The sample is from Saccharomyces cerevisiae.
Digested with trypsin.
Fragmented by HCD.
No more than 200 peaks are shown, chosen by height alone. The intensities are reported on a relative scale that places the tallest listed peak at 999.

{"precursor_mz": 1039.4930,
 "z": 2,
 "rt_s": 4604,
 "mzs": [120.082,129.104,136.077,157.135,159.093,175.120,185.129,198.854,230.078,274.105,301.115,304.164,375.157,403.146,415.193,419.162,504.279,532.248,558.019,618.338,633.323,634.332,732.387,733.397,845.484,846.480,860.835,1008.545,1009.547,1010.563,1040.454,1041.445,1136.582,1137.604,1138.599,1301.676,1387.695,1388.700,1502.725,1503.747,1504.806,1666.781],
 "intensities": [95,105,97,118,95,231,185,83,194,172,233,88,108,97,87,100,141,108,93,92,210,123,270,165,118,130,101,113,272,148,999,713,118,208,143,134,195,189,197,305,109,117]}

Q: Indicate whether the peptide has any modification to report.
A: No reportable modification.

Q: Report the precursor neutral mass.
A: Neutral mass = 2 × (m/z − 1.00728) = 2076.971 Da.

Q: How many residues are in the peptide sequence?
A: 17 residues.

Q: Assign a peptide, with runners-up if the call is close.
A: IANDYDSYQYLVESIER
Assignment confidence: firm

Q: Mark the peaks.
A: 732.387 = y_6, 301.115 = int(AND), 175.120 = y_1, 633.323 = y_5, 185.129 = b_2, 733.397 = y_6 isotope, 504.279 = y_4, 634.332 = y_5 isotope, 1136.582 = y_9, 157.135 = a_2, 845.484 = y_7, 1008.545 = y_8, 136.077 = immonium Y, 304.164 = y_2

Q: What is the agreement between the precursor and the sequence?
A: Computed m/z 1039.4893, giving +3.6 ppm error.